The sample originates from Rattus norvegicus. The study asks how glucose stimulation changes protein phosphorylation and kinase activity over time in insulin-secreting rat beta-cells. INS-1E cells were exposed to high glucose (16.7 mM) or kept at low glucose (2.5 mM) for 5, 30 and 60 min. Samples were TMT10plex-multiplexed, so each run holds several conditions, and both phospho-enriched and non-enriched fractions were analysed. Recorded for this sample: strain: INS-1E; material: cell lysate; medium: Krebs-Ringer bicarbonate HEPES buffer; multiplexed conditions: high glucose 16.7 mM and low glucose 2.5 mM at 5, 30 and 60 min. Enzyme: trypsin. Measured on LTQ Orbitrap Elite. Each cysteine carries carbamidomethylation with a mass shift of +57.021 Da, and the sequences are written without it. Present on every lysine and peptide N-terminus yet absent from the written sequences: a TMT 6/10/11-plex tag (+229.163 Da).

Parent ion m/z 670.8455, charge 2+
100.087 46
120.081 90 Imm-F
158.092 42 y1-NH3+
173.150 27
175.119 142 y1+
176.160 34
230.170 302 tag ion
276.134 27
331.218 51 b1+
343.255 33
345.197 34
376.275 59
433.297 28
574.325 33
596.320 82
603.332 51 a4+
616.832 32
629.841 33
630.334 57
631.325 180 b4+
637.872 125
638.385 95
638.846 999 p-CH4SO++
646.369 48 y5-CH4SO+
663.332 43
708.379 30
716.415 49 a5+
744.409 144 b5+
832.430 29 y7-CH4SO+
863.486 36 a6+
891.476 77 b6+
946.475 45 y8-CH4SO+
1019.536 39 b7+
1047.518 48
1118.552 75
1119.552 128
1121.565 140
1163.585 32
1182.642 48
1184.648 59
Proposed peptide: TNGEIFQM[Oxidation]R, 99%
Modified residues: oxidation on M8; Formula: C54[13C]4H94N15[15N]O18S; Monoisotopic mass: 1339.6757 Da; Share of listed intensity explained: 63%; Bonds covered: 6 of 8; Observed mass: 1339.676 Da; Order taken from the database: N2-E4